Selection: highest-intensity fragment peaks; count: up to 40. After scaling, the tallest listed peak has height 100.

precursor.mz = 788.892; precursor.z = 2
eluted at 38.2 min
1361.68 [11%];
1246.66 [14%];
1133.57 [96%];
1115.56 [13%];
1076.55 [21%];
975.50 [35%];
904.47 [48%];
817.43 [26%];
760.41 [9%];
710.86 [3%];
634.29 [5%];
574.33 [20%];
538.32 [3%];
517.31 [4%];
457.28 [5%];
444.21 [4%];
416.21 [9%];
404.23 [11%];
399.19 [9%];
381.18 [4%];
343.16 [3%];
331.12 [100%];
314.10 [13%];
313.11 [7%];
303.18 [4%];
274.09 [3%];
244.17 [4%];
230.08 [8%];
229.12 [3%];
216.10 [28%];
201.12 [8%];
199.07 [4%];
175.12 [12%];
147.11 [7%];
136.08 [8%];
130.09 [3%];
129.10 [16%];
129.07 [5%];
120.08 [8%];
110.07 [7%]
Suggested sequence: TNDIGTASGWGLTQR, 99%
Modifications: none
Chemical formula: C66H105N21O24
Calculated mass: 1575.7641 Da
Intensity explained: 85%
Bond coverage: 13 of 14
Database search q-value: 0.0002
Order taken from the database: T1-N2
What each peak is: 175.12 = y1, 199.07 = b2-17, 201.12 = int DI-28, 216.10 = b2, 229.12 = int DI, 230.08 = int ND, 303.18 = y2, 313.11 = b3-18, 314.10 = b3-17, 331.12 = b3, 343.16 = int NDI, 404.23 = y3, 416.21 = a4, 444.21 = b4, 517.31 = y4, 574.33 = y5, 760.41 = y6, 817.43 = y7, 904.47 = y8, 975.50 = y9, 1076.55 = y10, 1115.56 = y11-18, 1133.57 = y11, 1246.66 = y12, 1361.68 = y13

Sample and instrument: Enzyme: trypsin. Measurements were performed with Q Exactive HF-X as the instrument.